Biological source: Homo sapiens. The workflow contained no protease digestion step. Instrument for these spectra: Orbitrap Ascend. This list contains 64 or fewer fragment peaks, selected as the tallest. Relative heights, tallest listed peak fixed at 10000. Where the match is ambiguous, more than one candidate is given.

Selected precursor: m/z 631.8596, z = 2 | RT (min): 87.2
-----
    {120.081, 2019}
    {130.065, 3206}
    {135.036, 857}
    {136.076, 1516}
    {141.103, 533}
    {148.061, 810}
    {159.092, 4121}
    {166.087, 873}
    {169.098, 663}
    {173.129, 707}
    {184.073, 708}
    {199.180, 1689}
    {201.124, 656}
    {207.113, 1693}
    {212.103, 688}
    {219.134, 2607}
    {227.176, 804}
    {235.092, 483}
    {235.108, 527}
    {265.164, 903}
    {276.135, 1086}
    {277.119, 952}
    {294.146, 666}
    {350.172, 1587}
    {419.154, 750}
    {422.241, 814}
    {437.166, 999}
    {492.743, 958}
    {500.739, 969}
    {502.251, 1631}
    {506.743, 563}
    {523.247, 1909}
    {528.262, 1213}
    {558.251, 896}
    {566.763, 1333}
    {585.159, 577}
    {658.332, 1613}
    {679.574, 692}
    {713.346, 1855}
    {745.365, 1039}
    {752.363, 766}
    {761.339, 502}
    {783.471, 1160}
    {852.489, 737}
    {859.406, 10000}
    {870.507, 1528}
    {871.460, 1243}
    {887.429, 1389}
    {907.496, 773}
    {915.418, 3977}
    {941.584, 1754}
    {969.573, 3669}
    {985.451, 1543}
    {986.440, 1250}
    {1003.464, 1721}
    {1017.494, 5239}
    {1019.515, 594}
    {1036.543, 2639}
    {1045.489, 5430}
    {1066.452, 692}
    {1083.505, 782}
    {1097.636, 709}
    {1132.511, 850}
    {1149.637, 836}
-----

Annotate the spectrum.
y1 +F (166.087) | y2 +Q (294.146) | y8 (907.496) | y9 +E (1036.543) | y10 +L (1149.637) | b2 +IL (227.176) | b7 (783.471) | b8 +S (870.507) | b9 +V (969.573) | b10 +Q (1097.636) | y2-H2O (276.135) | y2-NH3 (277.119) | y9-NH3 (1019.515) | b8-H2O (852.489) | a2 (199.180) | a9 (941.584) | F immonium (120.081)

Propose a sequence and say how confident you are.
  ILEGRTISVQF, almost certain, 99%

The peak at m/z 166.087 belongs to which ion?
The signal at m/z 166.087 corresponds to y1, namely the last residue (F), charge 1+.